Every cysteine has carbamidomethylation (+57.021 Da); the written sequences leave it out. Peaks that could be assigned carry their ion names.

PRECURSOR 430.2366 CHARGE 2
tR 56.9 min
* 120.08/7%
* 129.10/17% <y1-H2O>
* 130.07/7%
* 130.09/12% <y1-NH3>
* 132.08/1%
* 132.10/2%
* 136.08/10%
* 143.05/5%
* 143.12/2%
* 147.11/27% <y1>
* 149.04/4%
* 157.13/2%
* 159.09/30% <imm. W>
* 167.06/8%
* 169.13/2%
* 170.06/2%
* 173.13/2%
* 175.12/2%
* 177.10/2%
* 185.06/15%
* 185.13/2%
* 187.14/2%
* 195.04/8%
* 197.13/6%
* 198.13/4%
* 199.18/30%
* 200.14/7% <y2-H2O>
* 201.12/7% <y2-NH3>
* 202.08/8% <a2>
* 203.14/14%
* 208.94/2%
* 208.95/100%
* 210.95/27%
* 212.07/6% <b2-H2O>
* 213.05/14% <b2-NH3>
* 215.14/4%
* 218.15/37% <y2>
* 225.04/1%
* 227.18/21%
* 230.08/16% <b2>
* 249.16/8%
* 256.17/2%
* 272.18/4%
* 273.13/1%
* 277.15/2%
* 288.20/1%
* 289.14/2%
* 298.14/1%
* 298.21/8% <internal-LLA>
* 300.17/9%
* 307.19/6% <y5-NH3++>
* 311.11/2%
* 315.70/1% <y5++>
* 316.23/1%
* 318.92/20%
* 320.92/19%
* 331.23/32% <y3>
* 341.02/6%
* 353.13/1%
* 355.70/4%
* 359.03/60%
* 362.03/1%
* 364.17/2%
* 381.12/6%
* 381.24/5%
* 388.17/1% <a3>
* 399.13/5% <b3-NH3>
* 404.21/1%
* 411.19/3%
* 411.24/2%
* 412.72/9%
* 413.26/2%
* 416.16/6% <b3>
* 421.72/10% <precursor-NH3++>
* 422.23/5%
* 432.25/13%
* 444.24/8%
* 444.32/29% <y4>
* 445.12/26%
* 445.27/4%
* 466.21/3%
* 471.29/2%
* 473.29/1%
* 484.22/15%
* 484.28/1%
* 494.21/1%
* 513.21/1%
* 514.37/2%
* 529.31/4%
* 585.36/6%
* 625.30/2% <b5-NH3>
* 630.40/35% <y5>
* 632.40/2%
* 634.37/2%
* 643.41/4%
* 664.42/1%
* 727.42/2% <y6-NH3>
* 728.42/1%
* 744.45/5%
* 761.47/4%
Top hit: DNWLLAK
Estimated probability: 99%
Other contenders: none in contention
Modifications: none | Molecular formula: C40H62N10O11 | Monoisotopic mass: 858.4600 Da | Mass error: -1.5 ppm | Matched intensity: 35% | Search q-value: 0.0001 | Measured neutral mass: 858.459 Da

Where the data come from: Species: Rattus norvegicus. Conditions of this sample: strain: Sprague-Dawley; material: primary hippocampal neurons; extract: streptavidin pull-down of biotinylated proteins. Digestion enzyme: trypsin. MS/MS fragmentation: HCD.